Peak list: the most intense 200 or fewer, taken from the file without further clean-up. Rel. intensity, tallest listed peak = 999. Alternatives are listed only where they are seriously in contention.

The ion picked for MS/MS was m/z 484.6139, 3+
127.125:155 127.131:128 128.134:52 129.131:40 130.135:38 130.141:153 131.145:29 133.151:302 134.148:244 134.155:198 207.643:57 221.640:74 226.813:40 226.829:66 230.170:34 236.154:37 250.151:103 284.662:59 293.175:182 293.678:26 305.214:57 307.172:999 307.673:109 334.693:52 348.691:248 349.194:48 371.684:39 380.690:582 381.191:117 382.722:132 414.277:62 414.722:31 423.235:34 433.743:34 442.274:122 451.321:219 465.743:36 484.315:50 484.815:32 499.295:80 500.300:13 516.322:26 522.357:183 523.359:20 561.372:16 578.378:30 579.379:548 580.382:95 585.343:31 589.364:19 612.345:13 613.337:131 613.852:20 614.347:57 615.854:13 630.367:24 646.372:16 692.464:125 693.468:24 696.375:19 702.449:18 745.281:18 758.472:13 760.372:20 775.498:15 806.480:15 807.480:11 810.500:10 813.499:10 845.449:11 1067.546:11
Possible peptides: {"(tmtpro)-HGNM(ox)LGAK(tmtpro)": 0.99}
Modified residues: a TMTpro tag on the N-terminus, oxidation on M4 and a TMTpro tag on K8 | Mass error: -0.9 ppm | Cleavages seen: 7 of 7
Peak annotations: 127.125 reporter, 127.131 reporter, 128.134 reporter, 129.131 reporter, 130.135 reporter, 130.141 reporter, 131.145 reporter, 133.151 reporter, 134.148 reporter, 134.155 reporter, 221.640 b1 2+, 250.151 b2 2+, 305.214 intact tag, 307.172 b3 2+, 307.673 b3 2+ 13C, 371.684 b4-H2O 2+, 380.690 b4 2+, 381.191 b4 2+ 13C, 414.277 a1, 442.274 b1, 451.321 y1, 465.743 b6 2+, 499.295 b2, 500.300 b2 13C, 522.357 y2, 523.359 y2 13C, 579.379 y3, 580.382 y3 13C, 585.343 a3, 613.337 b3, 692.464 y4, 693.468 y4 13C, 696.375 b4-CH4SO, 760.372 b4, 775.498 y5-CH4SO

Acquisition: Digestion of the proteins employed trypsin. Acquisition was done on Orbitrap Fusion Lumos.